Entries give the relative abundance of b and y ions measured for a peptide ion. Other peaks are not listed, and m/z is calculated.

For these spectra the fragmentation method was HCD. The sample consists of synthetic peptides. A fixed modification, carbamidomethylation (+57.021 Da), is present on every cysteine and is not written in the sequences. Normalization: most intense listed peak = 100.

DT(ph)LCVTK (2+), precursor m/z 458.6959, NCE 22
147.11;27% [y1]
248.16;35% [y2]
297.05;18% [b2]
310.68;4% [y5++]
347.23;23% [y3]
507.26;100% [y4]
570.16;5% [b4]
620.34;73% [y5]
770.28;2% [b6]

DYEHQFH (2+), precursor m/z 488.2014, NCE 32
156.08;100% [y1]
279.10;23% [b2]
284.63;29% [y4++]
303.15;36% [y2]
349.16;11% [y5++]
430.69;23% [y6++]
431.20;32% [y3]
545.20;17% [b4]
568.26;42% [y4]
673.26;26% [b5]
697.31;26% [y5]
820.33;12% [b6]

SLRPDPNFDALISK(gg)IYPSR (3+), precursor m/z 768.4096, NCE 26
175.12;9% [y1]
262.15;7% [y2]
357.22;12% [b3]
359.20;91% [y3]
439.25;11% [y6++]
464.24;5% [b8++]
482.76;29% [y7++]
521.75;24% [b9++]
522.27;80% [y4]
539.31;25% [y8++]
557.27;50% [b10++]
569.30;32% [b5]
595.85;8% [y9++]
613.81;34% [b11++]
631.37;4% [y10++]
635.35;52% [y5]
670.35;13% [b12++]
713.87;6% [b13++]
780.40;15% [b7]
834.94;13% [b14++]
867.96;6% [y14++]
877.49;32% [y6]
891.48;13% [b15++]
925.48;4% [y15++]
927.47;4% [b8]
964.52;100% [y7]
973.01;15% [b16++]
974.00;25% [y16++]
1021.54;4% [b17++]
1042.50;16% [b9]
1077.61;38% [y8]
1113.53;38% [b10]
1190.69;9% [y9]
1226.62;44% [b11]
1339.70;22% [b12]
1426.73;7% [b13]

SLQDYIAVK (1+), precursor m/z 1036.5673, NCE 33
147.11;21% [y1]
201.12;21% [b2]
246.18;18% [y2]
317.22;52% [y3]
329.18;26% [b3]
430.30;39% [y4]
444.21;100% [b4]
593.37;30% [y5]
607.27;64% [b5]
708.39;13% [y6]
720.36;23% [b6]
791.39;17% [b7]
836.45;8% [y7]
890.46;4% [b8]
949.54;2% [y8]

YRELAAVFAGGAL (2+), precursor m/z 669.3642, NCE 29
132.10;62% [y1]
203.14;49% [y2]
260.16;11% [y3]
317.18;25% [y4]
388.22;16% [y5]
402.22;17% [b7++]
475.76;33% [b8++]
511.28;18% [b9++]
535.29;22% [y6]
539.79;26% [b10++]
562.30;8% [b4]
568.30;18% [b11++]
603.82;14% [b12++]
633.34;15% [b5]
704.37;26% [b6]
803.44;100% [b7]
950.51;56% [b8]
1021.55;51% [b9]
1078.57;35% [b10]
1135.59;51% [b11]
1206.63;28% [b12]

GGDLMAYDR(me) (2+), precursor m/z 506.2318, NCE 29
115.05;4% [b2]
189.13;14% [y1]
230.08;34% [b3]
304.16;5% [y2]
343.16;12% [b4]
391.70;1% [y6++]
467.22;26% [y3]
474.20;3% [b5]
538.26;88% [y4]
669.30;100% [y5]
782.39;11% [y6]
897.41;3% [y7]

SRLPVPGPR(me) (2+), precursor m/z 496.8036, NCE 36
189.13;16% [y1]
220.63;3% [y4++]
227.64;1% [b4++]
244.14;39% [b2]
286.19;2% [y2]
318.70;5% [y6++]
343.21;3% [y3]
354.21;3% [b7++]
357.22;12% [b3]
375.24;2% [y7++]
440.26;57% [y4]
453.29;8% [y8++]
454.28;1% [b4]
553.35;58% [b5]
636.38;100% [y6]
707.42;36% [b7]
749.47;44% [y7]
804.47;9% [b8]

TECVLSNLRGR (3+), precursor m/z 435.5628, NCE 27
231.10;11% [b2]
351.70;7% [y6++]
391.13;2% [b3]
408.25;21% [y7++]
457.78;24% [y8++]
537.80;100% [y9++]
602.32;11% [y10++]

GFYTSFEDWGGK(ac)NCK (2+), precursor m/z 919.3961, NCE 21
147.11;3% [y1]
205.10;10% [b2]
307.14;17% [y2]
368.16;100% [b3]
421.19;47% [y3]
469.21;36% [b4]
556.24;8% [b5]
591.29;9% [y4]
641.78;3% [y10++]
648.31;38% [y5]
685.30;28% [y11++]
703.31;13% [b6]
705.33;94% [y6]
735.82;30% [y12++]
817.35;48% [y13++]
832.35;15% [b7]
891.41;64% [y7]
947.38;22% [b8]
1006.44;66% [y8]
1133.46;28% [b9]
1135.48;68% [y9]
1190.48;6% [b10]
1247.50;5% [b11]
1282.55;68% [y10]
1369.58;65% [y11]
1417.61;17% [b12]
1470.63;35% [y12]

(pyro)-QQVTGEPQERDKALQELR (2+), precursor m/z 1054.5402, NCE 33
175.12;70% [y1]
240.10;22% [b2]
288.20;99% [y2]
339.17;21% [b3]
417.25;9% [y3]
440.21;25% [b4]
497.24;12% [b5]
545.30;10% [y4]
564.83;32% [y9++]
626.28;9% [b6]
629.35;4% [y10++]
658.39;10% [y5]
725.85;2% [b13++]
729.43;14% [y6]
741.90;100% [y12++]
806.43;3% [y13++]
834.94;5% [y14++]
857.52;63% [y7]
885.46;4% [y15++]
910.94;2% [b16++]
934.99;2% [y16++]
967.48;1% [b17++]
972.55;12% [y8]
1128.65;1% [y9]
1136.53;6% [b10]
1251.56;34% [b11]
1379.66;4% [b12]
1450.69;2% [b13]
1482.80;2% [y12]
1563.78;3% [b14]
1691.83;2% [b15]
1820.88;10% [b16]
1933.96;3% [b17]

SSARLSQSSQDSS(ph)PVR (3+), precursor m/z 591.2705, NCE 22
175.07;11% [b2]
175.12;13% [y1]
365.70;26% [b7++]
371.24;22% [y3]
402.21;10% [b4]
409.21;33% [b8++]
434.68;23% [y7++]
452.73;21% [b9++]
478.20;23% [y8++]
515.29;12% [b5]
516.76;41% [b10++]
521.71;21% [y9++]
538.24;31% [y4]
574.27;40% [b11++]
602.33;19% [b6]
617.79;17% [b12++]
625.27;47% [y5]
730.38;46% [b7]
740.30;100% [y6]
799.37;36% [y14++]
817.42;33% [b8]
868.36;41% [y7]
904.45;26% [b9]
955.39;23% [y8]
1042.42;18% [y9]

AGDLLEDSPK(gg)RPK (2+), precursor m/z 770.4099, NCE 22
244.17;30% [y2]
357.18;22% [b4]
400.27;12% [y3]
470.26;29% [b5]
535.78;11% [y8++]
592.33;33% [y9++]
599.30;21% [b6]
648.87;73% [y10++]
706.38;51% [y11++]
714.33;72% [b7]
734.89;10% [y12++]
739.46;44% [y5]
801.36;15% [b8]
826.49;100% [y6]
941.52;54% [y7]
1070.56;67% [y8]
1183.64;22% [y9]
1296.65;34% [b11]

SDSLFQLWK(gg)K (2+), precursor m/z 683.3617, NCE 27
147.11;26% [y1]
203.07;15% [b2]
290.10;43% [b3]
389.25;31% [y2]
403.18;18% [b4]
482.27;14% [y6++]
538.82;4% [y7++]
550.25;11% [b5]
575.33;57% [y3]
582.33;18% [y8++]
639.85;6% [y9++]
678.31;10% [b6]
688.41;56% [y4]
791.39;15% [b7]
816.47;62% [y5]
963.54;100% [y6]
977.47;5% [b8]
1076.63;14% [y7]
1163.66;12% [y8]
1219.61;15% [b9]

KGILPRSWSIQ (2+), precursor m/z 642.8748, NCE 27
147.08;61% [y1]
186.12;5% [b2]
260.16;15% [y2]
299.21;20% [b3]
347.19;2% [y3]
412.29;47% [b4]
469.78;4% [b8++]
509.34;1% [b5]
513.30;21% [b9++]
533.27;1% [y4]
569.84;65% [b10++]
665.45;3% [b6]
752.48;2% [b7]
776.40;3% [y6]
873.46;100% [y7]
938.56;7% [b8]
986.54;31% [y8]
1025.59;13% [b9]
1099.63;12% [y9]
1138.67;40% [b10]
1156.65;56% [y10]